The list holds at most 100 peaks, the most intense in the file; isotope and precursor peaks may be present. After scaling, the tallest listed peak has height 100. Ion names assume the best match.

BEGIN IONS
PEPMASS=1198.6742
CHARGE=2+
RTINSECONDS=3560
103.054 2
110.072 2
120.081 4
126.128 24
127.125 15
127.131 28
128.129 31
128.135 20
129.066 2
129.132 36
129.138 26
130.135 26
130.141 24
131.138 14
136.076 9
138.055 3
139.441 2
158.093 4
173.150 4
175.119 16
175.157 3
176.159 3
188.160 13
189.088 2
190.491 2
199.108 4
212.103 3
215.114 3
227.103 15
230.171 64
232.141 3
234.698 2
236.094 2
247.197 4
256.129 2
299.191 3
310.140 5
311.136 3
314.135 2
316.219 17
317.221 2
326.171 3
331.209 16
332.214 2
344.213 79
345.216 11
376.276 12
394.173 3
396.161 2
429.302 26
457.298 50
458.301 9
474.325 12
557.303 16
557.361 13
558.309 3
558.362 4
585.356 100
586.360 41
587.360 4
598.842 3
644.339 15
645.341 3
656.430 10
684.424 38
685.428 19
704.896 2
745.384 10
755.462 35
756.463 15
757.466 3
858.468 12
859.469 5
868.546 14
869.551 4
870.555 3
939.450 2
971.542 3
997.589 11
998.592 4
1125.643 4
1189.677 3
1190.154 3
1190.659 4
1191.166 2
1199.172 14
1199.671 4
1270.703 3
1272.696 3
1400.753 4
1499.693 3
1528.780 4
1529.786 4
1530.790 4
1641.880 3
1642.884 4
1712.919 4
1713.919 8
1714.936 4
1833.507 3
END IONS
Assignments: 126.13: reporter ion, 127.13: reporter ion, 127.13: reporter ion, 128.13: reporter ion, 128.14: reporter ion, 129.13: reporter ion, 129.14: reporter ion, 130.14: reporter ion, 130.14: reporter ion, 131.14: reporter ion, 158.09: y1-NH3, 175.12: y1, 189.09: TS internal, 199.11: PE-CO internal, 215.11: y2-NH3, 227.10: PE internal, 230.17: whole tag, 232.14: y2, 314.14: SPE internal, 316.22: a1, 317.22: a1 iso1, 326.17: PEV internal, 331.21: y3, 332.21: y3 iso1, 344.21: b1, 345.22: b1 iso1, 429.30: a2, 457.30: b2, 458.30: b2 iso1, 557.30: y5, 557.36: a3, 558.31: y5 iso1, 558.36: a3 iso1, 585.36: b3, 586.36: b3 iso1, 587.36: b3 iso2, 644.34: y6, 645.34: y6 iso1, 656.43: a4, 684.42: b4, 685.43: b4 iso1, 745.38: y7, 755.46: b5, 756.46: b5 iso1, 757.47: b5 iso2, 858.47: y8, 859.47: y8 iso1, 868.55: b6, 869.55: b6 iso1, 870.56: b6 iso2, 997.59: b7, 998.59: b7 iso1, 1125.64: b8, 1189.68: p-H2O++, 1190.15: p-NH3++, 1190.66: p-NH3++ iso1, 1191.17: p-NH3++ iso2, 1641.88: y15, 1642.88: y15 iso1, 1712.92: y16, 1713.92: y16 iso1, 1714.94: y16 iso2
Proposed peptide: [TMT6plex]-NLQVALEQAQTILTSPEVGR (confidence 99%)
Modified residues: a TMT 6/10/11-plex tag on the N-terminus
Chemical formula: C101[13C]4H179N28[15N]O34
Calculated mass: 2395.3274 Da
Error: +2.7 ppm
Cleavages seen: 15 of 19
Protein: Nesprin-1 (Syne1, Q6ZWR6)
Position in protein: 5641-5660
Species: Mus musculus
Observed mass: 2395.334 Da

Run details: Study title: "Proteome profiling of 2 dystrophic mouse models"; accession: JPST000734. Species sampled: Mus musculus. Proteome profiling of tibialis anterior muscle from wild-type C57BL/6 mice and two dystrophin-deficient Duchenne muscular dystrophy models (mdx and mdx52) at three ages, with three mice per group. Each age was analysed as one TMT10 set containing all three genotypes, then fractionated by peptide isoelectric focusing. Recorded for this sample: strain: C57BL/6 background; material: tibialis anterior muscle; health: mixed: healthy and Duchenne muscular dystrophy models; multiplexed genotypes: wild type, mdx, mdx52 (3 mice each); fraction: IEF fraction 47. The digesting enzyme was trypsin. Fragment spectra were generated by HCD and measured on Q Exactive.